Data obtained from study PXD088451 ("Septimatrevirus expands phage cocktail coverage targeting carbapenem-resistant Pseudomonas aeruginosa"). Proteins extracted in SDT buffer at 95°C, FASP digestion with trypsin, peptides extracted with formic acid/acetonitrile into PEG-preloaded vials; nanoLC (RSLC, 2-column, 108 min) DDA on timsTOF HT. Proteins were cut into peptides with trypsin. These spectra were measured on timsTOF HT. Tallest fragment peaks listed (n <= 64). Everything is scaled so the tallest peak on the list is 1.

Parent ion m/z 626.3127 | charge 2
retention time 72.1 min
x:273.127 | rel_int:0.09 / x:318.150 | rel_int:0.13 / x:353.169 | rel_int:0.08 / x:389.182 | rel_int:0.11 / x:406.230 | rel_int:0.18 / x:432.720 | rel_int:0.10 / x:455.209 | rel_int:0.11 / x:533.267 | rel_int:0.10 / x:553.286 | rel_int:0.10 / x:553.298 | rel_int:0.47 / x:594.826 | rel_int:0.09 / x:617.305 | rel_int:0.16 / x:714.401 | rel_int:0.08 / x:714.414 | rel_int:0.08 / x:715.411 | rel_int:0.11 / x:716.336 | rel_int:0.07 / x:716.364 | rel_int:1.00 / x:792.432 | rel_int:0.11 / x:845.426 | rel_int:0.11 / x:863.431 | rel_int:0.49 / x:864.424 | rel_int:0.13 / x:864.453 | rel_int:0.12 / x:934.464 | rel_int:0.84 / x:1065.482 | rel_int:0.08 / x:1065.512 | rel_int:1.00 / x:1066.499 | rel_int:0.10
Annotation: y_4 (406.23), y_5 (553.30), y_6 (716.36), y_7 (863.43), y_8 (934.46), y_9 (1065.51), y_9^2 (533.27), b_3 (318.15), b_4 (389.18), y_7-H2O (845.43), precursor-H2O^2 (617.31)
Candidates:
1) SVMAFYFGTTK | 99%
PTMs: none
Molecular formula: C59H86N12O16S
Monoisotopic mass: 1250.6005 Da
Precursor error: +8.2 ppm
Share of listed intensity explained: 76%
Cleavages seen: 6 of 10
From protein: Holin (A0A6M4B9V0)
Measured neutral mass: 1250.611 Da